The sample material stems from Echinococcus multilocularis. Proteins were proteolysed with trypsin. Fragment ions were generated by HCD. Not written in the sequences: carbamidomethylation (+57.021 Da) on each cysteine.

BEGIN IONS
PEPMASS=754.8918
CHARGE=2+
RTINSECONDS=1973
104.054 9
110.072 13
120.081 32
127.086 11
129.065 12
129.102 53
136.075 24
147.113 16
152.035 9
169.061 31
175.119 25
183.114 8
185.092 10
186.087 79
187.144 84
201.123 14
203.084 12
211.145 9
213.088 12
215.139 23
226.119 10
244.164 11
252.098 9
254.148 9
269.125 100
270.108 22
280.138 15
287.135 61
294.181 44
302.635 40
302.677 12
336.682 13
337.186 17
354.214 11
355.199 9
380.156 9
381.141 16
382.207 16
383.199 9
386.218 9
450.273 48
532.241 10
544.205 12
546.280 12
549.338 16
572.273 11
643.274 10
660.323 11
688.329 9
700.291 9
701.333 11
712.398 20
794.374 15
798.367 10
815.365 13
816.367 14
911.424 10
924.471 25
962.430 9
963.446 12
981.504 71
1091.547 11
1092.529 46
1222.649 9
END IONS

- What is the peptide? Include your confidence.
  1) GQTIQGPDYVGVFK: 99%

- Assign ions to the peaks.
  147.113: y1 +K, 294.181: y2 +F, 450.273: y4 +GV, 549.338: y5 +V, 712.398: y6 +Y, 981.504: y9 +GPD, 1222.649: y11 +IQ, 186.087: b2 +GQ, 287.135: b3 +T, 129.102: y1-H2O, 1091.547: y10-H2O, 1092.529: y10-NH3, 546.280: y10-H2O²⁺, 169.061: b2-NH3, 269.125: b3-H2O, 270.108: b3-NH3, 382.207: b4-H2O, 185.092: int. PD-CO, 187.144: int. TI-CO, 213.088: int. PD, 215.139: int. TI, 532.241: int. PDYVG, 120.081: Imm-F, 136.075: Imm-Y

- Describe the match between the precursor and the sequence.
  Referenced to the computed m/z of 754.8908, the error is +1.3 ppm.

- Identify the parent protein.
  Calpain (EmuJ_000719700, A0A068YBR8), residues 173 to 186.

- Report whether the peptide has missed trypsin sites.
  None present.